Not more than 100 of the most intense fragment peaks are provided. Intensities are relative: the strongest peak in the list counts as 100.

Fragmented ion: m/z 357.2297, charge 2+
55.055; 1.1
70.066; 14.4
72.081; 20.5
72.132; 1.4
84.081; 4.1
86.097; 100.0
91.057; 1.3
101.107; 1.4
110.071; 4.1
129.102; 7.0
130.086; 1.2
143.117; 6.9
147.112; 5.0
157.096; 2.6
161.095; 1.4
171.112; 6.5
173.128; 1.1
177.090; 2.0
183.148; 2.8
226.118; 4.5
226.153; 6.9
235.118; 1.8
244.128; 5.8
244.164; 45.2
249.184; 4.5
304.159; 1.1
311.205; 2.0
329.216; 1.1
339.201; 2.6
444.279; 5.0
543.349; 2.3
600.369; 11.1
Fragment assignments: Imm-P at 70.066; Imm-V at 72.081; Imm-K-NH3 at 84.081; Imm-L/I at 86.097; Imm-K at 101.107; y1-H2O at 129.102; y1-NH3 at 130.086; a2 at 143.117; y1 at 147.112; internal GV at 157.096; b2 at 171.112; internal GVS-H2O at 226.118; y2-H2O at 226.153; internal GVS at 244.128; y2 at 244.164; b4-H2O at 339.201; y4 at 444.279; y5 at 543.349; y6 at 600.369
Putative peptide: LGVSLPK (confident, 99%)
Modified residues: none; Molecular formula: C33H60N8O9; Mass error: -4.9 ppm; Backbone bonds with an ion: 5 of 6; Organism: Nitrospira moscoviensis

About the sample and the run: The biological material was derived from Nitrospira moscoviensis. The enzyme used for digestion was trypsin. MS instrument: Q Exactive.